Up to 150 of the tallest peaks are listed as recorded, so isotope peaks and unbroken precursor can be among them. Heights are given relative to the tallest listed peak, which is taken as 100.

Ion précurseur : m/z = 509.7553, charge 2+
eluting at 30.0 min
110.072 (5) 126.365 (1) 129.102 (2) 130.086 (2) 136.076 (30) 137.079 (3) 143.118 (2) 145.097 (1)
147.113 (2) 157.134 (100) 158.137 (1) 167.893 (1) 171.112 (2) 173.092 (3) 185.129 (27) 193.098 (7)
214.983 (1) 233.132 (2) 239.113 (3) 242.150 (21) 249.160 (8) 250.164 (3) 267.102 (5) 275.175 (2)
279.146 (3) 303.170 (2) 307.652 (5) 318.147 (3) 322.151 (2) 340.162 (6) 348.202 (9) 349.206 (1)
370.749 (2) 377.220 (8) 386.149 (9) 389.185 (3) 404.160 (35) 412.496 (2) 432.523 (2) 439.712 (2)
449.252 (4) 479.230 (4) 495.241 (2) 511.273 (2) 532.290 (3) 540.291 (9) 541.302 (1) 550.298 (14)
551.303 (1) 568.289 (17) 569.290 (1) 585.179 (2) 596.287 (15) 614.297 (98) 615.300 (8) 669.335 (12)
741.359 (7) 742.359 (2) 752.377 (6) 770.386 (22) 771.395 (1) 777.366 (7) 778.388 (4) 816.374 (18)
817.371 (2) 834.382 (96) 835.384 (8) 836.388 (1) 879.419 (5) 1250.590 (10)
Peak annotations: [(267.102, "y2"), (404.160, "y3"), (614.297, "y5"), (307.652, "y5 2+"), (777.366, "y6"), (389.185, "y6 2+"), (834.382, "y7"), (185.129, "b2"), (242.150, "b3"), (340.162, "y3-CH4SO"), (386.149, "y3-H2O"), (550.298, "y5-CH4SO"), (596.287, "y5-H2O"), (770.386, "y7-CH4SO"), (816.374, "y7-H2O"), (157.134, "a2"), (143.118, "internal IG-CO"), (171.112, "internal IG"), (239.113, "internal HT"), (318.147, "internal GYP"), (348.202, "internal PIH"), (449.252, "internal PIHT"), (110.072, "imm. H"), (136.076, "imm. Y"), (137.079, "imm. Y M+1"), (158.137, "a2 M+1"), (349.206, "internal PIH M+1"), (551.303, "y5-CH4SO M+1"), (615.300, "y5 M+1"), (771.395, "y7-CH4SO M+1"), (817.371, "y7-H2O M+1"), (835.384, "y7 M+1"), (836.388, "y7 M+2")]
Proposed peptide: AIGYPIHTM(+15.99) [0.99]
Precursor mass error: +0.7 ppm; Share of listed intensity explained: 79%; Cleavages seen: 5 of 8; Residues the ladder does not order: A1-I2, P5-I6, T8-M9

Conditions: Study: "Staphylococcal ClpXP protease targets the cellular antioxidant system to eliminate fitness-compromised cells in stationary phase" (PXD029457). The biological material was derived from Staphylococcus aureus. 100 µg protein reduced (DTT), alkylated (iodoacetamide), trypsin digested, C18 cleaned; 500 ng on 50 cm PepMap C18 nanoLC, 155 min gradient; Orbitrap Fusion Lumos DDA, HCD, MS1 120k, MS2 30k. Proteins were subjected to digestion with trypsin. Instrument: Orbitrap Fusion Lumos.